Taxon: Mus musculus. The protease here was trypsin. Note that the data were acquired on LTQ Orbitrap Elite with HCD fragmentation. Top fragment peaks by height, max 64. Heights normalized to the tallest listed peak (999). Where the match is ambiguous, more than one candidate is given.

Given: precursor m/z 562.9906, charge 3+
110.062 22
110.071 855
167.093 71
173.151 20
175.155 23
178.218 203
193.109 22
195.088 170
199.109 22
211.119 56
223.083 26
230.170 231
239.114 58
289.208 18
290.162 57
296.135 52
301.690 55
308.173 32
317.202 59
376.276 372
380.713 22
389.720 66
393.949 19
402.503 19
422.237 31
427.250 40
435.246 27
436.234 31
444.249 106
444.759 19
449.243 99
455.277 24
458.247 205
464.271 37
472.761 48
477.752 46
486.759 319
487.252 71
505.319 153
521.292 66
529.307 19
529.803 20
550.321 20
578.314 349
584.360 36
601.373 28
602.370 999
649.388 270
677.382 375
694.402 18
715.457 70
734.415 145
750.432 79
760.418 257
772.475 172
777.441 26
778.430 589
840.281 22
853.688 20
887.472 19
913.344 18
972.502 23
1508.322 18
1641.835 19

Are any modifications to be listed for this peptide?
Yes. What should be reported: a TMT 6/10/11-plex tag on the N-terminus and a TMT 6/10/11-plex tag on K12.

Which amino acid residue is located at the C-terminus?
That is lysine (K).

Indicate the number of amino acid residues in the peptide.
It contains 12 residues.

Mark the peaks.
110.07 imm. H | 167.09 internal HG-CO | 195.09 internal HG | 211.12 internal TH-CO | 230.17 whole tag | 239.11 internal TH | 289.21 a1 | 296.14 internal THG | 301.69 y3++ | 308.17 internal HGL | 317.20 b1 | 376.28 y1 | 449.24 b7-H2O++ | 458.25 b7++ | 464.27 b2 | 477.75 b8-H2O++ | 486.76 b8++ | 505.32 y2 | 521.29 b3 | 550.32 a4 | 578.31 b4 | 584.36 y3-H2O | 602.37 y3 | 649.39 a5 | 677.38 b5 | 715.46 y4 | 750.43 a6 | 760.42 b6-H2O | 772.48 y5 | 778.43 b6 | 972.50 b8

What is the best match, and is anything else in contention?
[TMT6plex]-SFGGVTHGLPEK[TMT6plex]
Chance of being right: 99%

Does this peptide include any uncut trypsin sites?
None were missed.